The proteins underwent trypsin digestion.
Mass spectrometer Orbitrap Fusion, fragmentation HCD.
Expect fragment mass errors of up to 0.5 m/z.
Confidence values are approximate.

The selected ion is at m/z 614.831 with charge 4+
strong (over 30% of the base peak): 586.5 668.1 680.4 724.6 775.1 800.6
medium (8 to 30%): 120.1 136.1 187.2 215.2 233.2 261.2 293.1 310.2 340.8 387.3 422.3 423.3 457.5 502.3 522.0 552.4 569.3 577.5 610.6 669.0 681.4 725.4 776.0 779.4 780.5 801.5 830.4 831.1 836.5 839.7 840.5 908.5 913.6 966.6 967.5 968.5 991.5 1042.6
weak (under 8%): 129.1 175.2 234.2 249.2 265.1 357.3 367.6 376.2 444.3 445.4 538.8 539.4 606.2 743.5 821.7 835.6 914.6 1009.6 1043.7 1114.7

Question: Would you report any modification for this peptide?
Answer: The answer is no.

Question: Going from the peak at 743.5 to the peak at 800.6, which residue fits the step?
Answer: The separation is 57.1, consistent with glycine (G) at residue mass 57.0.

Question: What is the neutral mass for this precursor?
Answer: The calculation (m/z − 1.00728) × 4 returns 2455.295 Da.

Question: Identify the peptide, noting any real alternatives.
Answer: ATHIEQVETLYEELGKIDIVR - almost certain, 99%

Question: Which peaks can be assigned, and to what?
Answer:
136.1: immonium Y
175.2: y1
310.2: b3
340.8: b6++
387.3: y3
423.3: b4
457.5: y8++
502.3: y4
522.0: y9++
552.4: b5
577.5: y10-H2O++
586.5: y10++
610.6: precursor-H2O++++
668.1: y11++
680.4: b6
681.4: b6 13C
724.6: y12++
743.5: y6
775.1: y13++
779.4: b7
780.5: b7 13C
800.6: y7
801.5: y7 13C
830.4: y14-H2O++
839.7: y14++
908.5: b8
913.6: y8
914.6: y8 13C
991.5: b9-H2O
1009.6: b9
1042.6: y9
1043.7: y9 13C

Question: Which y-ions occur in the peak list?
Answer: y1, y3, y4, y6, y7, y8, y9, y10, y11, y12, y13 and y14.

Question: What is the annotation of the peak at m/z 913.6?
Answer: At m/z 913.6: y8, corresponding to the last 8 residues (LGKIDIVR), charge 1+.